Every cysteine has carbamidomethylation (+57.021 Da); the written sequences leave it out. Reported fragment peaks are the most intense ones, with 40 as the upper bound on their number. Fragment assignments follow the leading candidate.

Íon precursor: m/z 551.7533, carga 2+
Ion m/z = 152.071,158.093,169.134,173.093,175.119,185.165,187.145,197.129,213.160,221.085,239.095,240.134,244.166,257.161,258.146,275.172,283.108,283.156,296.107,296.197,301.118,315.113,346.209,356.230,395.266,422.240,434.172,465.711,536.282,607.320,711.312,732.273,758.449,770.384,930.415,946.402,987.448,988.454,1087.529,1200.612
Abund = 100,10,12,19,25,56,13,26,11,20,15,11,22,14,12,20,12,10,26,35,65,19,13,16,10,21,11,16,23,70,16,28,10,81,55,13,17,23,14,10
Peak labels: 275.172 y3 | 422.240 y4 | 536.282 y5 | 607.320 y6 | 770.384 y7 | 930.415 y8 | 465.711 y8 2+ | 173.093 b2 | 257.161 y3-H2O | 258.146 y3-NH3 | 315.113 b3-H2O
Proposed peptides: {"ATCYANFGAK": "firm"}
Molecular formula: C48H71N13O15S; Theoretical neutral mass: 1101.4913 Da; Intensity explained: 35%; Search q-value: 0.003; Protein match: DOMON domain-containing protein (CHLRE_03g201300v5, A0A2K3DZF2); Residues: 25-34; Organism: Chlamydomonas reinhardtii; Neutral mass: 1101.492 Da; Residues the ladder does not order: A1-T2, G8-K10

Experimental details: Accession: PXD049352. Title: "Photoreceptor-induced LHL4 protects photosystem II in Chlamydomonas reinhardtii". Species sampled: Chlamydomonas reinhardtii. Proteins were subjected to digestion with trypsin. Tandem mass spectra were obtained on Orbitrap Exploris 480.